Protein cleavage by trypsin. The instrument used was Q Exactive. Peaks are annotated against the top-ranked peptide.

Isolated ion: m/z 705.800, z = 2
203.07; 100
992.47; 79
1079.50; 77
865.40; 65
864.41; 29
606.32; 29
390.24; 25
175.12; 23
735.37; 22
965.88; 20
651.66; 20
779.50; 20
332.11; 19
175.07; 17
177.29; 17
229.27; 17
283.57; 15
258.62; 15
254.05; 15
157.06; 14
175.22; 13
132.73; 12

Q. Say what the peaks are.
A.
a2	175.07
y1	175.12
b2	203.07
b3	332.11
y3	390.24
y5	606.32
y6	735.37
y7	864.41
y9	992.47
y10	1079.50

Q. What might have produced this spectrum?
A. SDESGAEETDKSR - 0.99

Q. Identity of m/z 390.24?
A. m/z: 390.24 | Ion: y3 | Description: the last 3 residues (KSR), charge 1+

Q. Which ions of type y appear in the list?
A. y1, y3, y5, y6, y7, y9 and y10.

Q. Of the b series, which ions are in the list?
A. b2 and b3.